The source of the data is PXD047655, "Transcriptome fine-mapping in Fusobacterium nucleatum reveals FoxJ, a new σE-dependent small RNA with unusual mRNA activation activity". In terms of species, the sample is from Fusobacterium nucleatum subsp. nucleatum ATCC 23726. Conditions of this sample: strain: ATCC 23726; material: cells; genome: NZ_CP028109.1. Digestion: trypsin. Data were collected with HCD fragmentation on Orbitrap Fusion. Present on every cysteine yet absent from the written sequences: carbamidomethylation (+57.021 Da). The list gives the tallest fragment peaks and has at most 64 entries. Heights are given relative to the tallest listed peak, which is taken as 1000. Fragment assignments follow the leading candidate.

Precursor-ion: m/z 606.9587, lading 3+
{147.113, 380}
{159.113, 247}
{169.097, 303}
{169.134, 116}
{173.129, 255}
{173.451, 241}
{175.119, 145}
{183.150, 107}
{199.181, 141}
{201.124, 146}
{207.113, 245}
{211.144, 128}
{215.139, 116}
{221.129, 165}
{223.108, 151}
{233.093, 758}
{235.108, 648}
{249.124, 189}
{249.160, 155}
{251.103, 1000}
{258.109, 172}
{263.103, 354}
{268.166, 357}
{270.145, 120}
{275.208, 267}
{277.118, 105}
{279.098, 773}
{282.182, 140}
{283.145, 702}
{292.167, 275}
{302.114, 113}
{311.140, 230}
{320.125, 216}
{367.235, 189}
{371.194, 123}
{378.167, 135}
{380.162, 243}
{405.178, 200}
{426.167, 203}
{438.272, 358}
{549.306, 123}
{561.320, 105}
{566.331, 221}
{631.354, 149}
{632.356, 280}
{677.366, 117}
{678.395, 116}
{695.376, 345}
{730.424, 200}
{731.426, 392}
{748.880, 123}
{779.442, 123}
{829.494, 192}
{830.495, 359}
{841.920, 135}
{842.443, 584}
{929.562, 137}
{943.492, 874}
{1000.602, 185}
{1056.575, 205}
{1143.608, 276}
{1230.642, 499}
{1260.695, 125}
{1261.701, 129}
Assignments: 251.103 -> a2 | 943.492 -> y7 | 279.098 -> b2 | 842.443 -> y6 | 1230.642 -> y10 | 147.113 -> y1 | 438.272 -> y3 | 695.376 -> y5 | 1143.608 -> y9 | 275.208 -> y2 | 566.331 -> y4 | 1056.575 -> y8 | 426.167 -> b3 | 405.178 -> int(FEQ) | 378.167 -> int(TFE) | 549.306 -> y4-NH3 | 677.366 -> y5-H2O
Matches: {"YDFYSSLTFEQYKK": "very strong, 99%"}
Precursor mass error: +1.7 ppm
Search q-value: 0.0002
Source protein: Cytidylyltransferase (spsF, D5RFG0)
Protein positions: 232-245
Taxon: Fusobacterium nucleatum
Measured neutral mass: 1817.854 Da